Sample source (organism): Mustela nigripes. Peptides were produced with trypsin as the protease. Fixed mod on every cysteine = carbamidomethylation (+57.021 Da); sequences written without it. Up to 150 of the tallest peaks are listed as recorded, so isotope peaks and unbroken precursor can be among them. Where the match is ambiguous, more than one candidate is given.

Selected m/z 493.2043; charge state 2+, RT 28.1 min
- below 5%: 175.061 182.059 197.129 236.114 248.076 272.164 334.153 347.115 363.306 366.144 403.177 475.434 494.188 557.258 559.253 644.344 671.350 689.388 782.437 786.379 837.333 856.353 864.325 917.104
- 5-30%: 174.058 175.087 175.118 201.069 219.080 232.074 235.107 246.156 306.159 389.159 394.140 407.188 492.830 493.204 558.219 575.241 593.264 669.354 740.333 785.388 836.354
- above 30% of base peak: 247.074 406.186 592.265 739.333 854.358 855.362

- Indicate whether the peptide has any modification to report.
  No modifications to list.

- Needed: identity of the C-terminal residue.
  R, arginine.

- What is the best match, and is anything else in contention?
  MDFWCAR (0.99)

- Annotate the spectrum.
  854.358 [y6] | 739.333 [y5] | 592.265 [y4] | 406.186 [y3] | 247.074 [b2] | 855.362 [y6 iso1] | 219.080 [a2] | 740.333 [y5 iso1] | 175.118 [y1] | 593.264 [y4 iso1] | 389.159 [y3-NH3] | 246.156 [y2] | 306.159 [internal-FW-CO] | 575.241 [y4-NH3] | 407.188 [y3 iso1] | 836.354 [y6-H2O] | 493.204 [prec^2] | 394.140 [b3] | 232.074 [internal-CA] | 347.115 [internal-WC] | 334.153 [internal-FW] | 494.188 [internal-FWC] | 248.076 [b2 iso1] | 837.333 [y6-NH3] | 366.144 [a3]

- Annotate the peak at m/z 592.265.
  The identity of the m/z 592.265 peak is y4: the last 4 residues (WCAR), charge 1+.

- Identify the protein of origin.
  Acrosin-binding protein (M1EBR2, Mustela putorius), residues 445 to 451 (not unique: other genes encoding it, 1).

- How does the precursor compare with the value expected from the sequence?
  -0.6 ppm, based on a calculated m/z of 493.2046.

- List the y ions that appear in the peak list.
  y1, y2, y3, y4, y5 and y6.